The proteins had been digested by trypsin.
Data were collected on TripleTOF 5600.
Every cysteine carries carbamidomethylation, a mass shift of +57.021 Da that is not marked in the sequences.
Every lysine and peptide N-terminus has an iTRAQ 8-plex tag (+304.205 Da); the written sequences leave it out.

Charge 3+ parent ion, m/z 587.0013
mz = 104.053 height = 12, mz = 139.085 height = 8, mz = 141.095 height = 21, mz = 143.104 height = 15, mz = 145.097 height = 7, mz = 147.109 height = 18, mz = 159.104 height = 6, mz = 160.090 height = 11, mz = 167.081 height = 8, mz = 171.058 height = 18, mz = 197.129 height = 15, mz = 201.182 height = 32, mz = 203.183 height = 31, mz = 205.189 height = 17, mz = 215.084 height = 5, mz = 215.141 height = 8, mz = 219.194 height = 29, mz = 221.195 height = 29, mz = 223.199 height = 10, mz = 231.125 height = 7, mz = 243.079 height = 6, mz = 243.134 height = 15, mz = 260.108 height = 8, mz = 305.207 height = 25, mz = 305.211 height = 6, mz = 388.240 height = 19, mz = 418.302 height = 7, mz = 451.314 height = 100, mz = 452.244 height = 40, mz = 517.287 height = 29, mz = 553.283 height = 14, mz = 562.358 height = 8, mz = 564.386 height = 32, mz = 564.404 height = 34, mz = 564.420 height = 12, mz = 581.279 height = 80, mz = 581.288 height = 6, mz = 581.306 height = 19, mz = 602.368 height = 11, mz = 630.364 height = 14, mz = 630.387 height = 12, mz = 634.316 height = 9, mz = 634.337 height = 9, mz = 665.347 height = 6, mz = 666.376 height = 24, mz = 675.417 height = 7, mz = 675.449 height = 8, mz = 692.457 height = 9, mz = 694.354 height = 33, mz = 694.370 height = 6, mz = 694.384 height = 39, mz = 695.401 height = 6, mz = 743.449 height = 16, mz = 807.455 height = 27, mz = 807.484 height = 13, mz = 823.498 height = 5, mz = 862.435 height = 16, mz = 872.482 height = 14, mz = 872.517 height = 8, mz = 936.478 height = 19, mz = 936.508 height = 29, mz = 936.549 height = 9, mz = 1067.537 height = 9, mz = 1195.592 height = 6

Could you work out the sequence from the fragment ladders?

A precursor at m/z 587.0013 with charge 3+ means a neutral mass of 1757.982 Da.

y ladder, read from the C-terminal end, beginning with water plus a proton (19.018):
y1 451.314: +432.296 = K(+304.21)
y2 564.404: +113.090 = L/I
y3 692.457: +128.053 = Q
y4 823.498: +131.041 = M
From the last y ion to the intact peptide (MH+): 935.49 = a gap that this step does not resolve

b fragments, read from the N-terminus, starting with one proton (1.007):
b1 452.244: +451.237 = M(+15.99) with the terminal +304.21
b2 581.288: +129.044 = E
b3 694.370: +113.082 = L/I
b4 807.455: +113.085 = L/I
b6 1067.537: +260.082 = possibly E + M (order not shown)
b7 1195.592: +128.055 = Q
MH+ - H2O - last b ion: 545.39 = possibly K(+304.21) + L/I (order not shown)

Joining the ladders at b 807.455 and y 823.498: 129.04 = E

Matched to M[+15.9949]EILEMQLK, 1757.988 Da calc. These steps cannot tell L from I.

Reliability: 99%
Peak identities: y1 +K (451.314); y2 +L (564.404); y3 +Q (692.457); y4 +M (823.498); b1 +M[+15.9949] (452.244); b2 +E (581.288); b3 +I (694.370); b4 +L (807.455); b6 +EM (1067.537); b7 +Q (1195.592); b2-CH4SO (517.287); a3 (666.376); imm. M (104.053); intact tag (305.211)